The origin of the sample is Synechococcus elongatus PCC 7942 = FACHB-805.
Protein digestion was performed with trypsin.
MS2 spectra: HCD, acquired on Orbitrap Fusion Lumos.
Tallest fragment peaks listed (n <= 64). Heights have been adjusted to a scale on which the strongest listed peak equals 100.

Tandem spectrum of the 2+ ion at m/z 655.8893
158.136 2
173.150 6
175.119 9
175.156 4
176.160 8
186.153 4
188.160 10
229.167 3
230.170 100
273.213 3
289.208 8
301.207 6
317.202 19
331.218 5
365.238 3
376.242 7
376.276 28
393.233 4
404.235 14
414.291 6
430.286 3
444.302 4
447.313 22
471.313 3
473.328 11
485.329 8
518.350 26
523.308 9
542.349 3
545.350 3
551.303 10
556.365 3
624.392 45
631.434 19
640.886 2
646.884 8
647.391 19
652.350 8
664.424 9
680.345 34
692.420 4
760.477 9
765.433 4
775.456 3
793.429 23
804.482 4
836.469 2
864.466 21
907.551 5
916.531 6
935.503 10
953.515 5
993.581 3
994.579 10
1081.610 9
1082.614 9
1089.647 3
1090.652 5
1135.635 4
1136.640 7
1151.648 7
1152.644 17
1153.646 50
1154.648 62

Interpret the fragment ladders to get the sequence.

Neutral mass 1309.764 Da (precursor m/z 655.8893, 2+).

From the C-terminus, the y series, with water plus one proton (19.018) as its origin:
y1 376.276: +357.258 = K(+229.16)
y2 447.313: +71.037 = A
y3 518.350: +71.037 = A
y4 631.434: +113.084 = L/I
y5 760.477: +129.043 = E
y6 907.551: +147.074 = F
y7 994.579: +87.028 = S
Interval from the last y ion to the full peptide (MH+): 316.19 = S with the terminal +229.16

b series | from N-terminus | start H+ (1.007):
b1 317.202: +316.195 = S with the terminal +229.16
b2 404.235: +87.033 = S
b3 551.303: +147.068 = F
b4 680.345: +129.042 = E
b5 793.429: +113.084 = L/I
b6 864.466: +71.037 = A
b7 935.503: +71.037 = A
What is left from the last b ion to MH+ less water: 357.26 = K(+229.16)

[TMT6plex]-SSFELAAK[TMT6plex] is the matched peptide, and its calculated mass is 1309.765 Da. Note that the steps do not separate L from I.

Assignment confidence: confident
Marked peaks: 230.170 is cleaved tag; 289.208 is a1; 317.202 is b1; 376.242 is a2; 376.276 is y1; 404.235 is b2; 430.286 is y2-NH3; 447.313 is y2; 518.350 is y3; 523.308 is a3; 551.303 is b3; 631.434 is y4; 646.884 is precursor-H2O++; 652.350 is a4; 680.345 is b4; 760.477 is y5; 765.433 is a5; 793.429 is b5; 836.469 is a6; 864.466 is b6; 907.551 is y6; 935.503 is b7; 994.579 is y7